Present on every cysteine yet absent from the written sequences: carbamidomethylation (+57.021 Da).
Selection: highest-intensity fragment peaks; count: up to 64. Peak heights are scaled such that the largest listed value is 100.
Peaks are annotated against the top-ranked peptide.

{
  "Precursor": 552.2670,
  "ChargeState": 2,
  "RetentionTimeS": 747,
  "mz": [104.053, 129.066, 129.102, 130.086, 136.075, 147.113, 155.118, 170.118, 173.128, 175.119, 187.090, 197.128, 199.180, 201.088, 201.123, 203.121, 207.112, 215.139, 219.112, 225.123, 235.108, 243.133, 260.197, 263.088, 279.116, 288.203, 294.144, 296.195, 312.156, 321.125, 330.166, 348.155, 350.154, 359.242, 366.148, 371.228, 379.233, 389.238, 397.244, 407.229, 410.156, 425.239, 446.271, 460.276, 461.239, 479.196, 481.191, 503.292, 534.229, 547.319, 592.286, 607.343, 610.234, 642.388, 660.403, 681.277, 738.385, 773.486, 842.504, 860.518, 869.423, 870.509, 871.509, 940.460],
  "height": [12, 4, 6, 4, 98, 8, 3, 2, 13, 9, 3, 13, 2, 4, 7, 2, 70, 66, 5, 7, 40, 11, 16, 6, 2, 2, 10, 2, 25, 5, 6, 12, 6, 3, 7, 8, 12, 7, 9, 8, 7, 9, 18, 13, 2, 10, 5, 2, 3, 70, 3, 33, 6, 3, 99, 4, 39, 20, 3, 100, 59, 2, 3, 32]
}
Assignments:
- imm. M, 104.053
- y1-H2O, 129.102
- y1-NH3, 130.086
- imm. Y, 136.075
- y1, 147.113
- internal AE, 201.088
- a2, 207.112
- internal FA, 219.112
- b2, 235.108
- y2, 260.197
- internal MM, 263.088
- internal MF, 279.116
- internal FAE, 348.155
- internal MFA, 350.154
- b3, 366.148
- y3-H2O, 371.228
- y3, 389.238
- internal MMF, 410.156
- y4, 460.276
- internal FAEL, 461.239
- internal MFAE, 479.196
- internal AMMF, 481.191
- y5, 607.343
- y6, 738.385
- y7, 869.423
- y8, 940.460
Top candidate: YAMMFAELK - 99%
Share of listed intensity explained: 47%
Neutral mass: 1102.519 Da
Residues whose order the peaks leave open: none
Likely interfering peptide: EISIITSALR [z=2] - y1 175.119, b2 243.133, y2 288.203, b3 330.166, y3 359.242, y4 446.271, y5 547.319, y6 660.403, y7 773.486, y8 860.518

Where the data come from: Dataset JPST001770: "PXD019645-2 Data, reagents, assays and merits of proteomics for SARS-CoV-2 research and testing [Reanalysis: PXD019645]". Digestion: trypsin. Note that the instrument was Orbitrap Fusion Lumos.